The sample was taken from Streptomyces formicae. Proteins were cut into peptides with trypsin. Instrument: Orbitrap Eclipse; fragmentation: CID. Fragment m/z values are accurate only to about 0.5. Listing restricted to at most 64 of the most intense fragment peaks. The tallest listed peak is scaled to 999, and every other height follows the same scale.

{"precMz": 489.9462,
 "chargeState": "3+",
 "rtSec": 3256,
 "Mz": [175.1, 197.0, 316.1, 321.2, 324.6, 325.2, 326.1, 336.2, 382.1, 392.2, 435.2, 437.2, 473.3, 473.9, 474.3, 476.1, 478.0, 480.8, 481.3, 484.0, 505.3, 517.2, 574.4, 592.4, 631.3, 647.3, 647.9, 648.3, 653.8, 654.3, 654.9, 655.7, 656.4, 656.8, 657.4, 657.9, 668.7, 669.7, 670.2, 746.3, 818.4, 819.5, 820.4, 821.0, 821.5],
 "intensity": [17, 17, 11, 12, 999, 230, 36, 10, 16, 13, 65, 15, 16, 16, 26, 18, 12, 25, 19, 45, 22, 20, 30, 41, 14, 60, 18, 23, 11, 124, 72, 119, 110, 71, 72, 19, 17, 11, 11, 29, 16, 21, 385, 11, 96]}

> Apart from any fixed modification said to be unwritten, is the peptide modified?
Yes, as follows: a TMTpro tag on the N-terminus.

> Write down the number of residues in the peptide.
Its length is 10 residues.

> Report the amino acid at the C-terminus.
Arginine [R].

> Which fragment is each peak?
435.2	y3
324.6	y5(2+)
505.3	b2
592.4	b3
820.4	b5
647.3	b9(2+)
746.3	y6-17
484.0	parent-18(3+)

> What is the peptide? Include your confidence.
[TMTpro]-SLSLDGRPYR
Est. probability: 0.99

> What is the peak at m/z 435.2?
You are looking at y3 at m/z 435.2, which corresponds to the last 3 residues (PYR), charge 1+.

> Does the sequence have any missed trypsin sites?
Missed cleavages: none.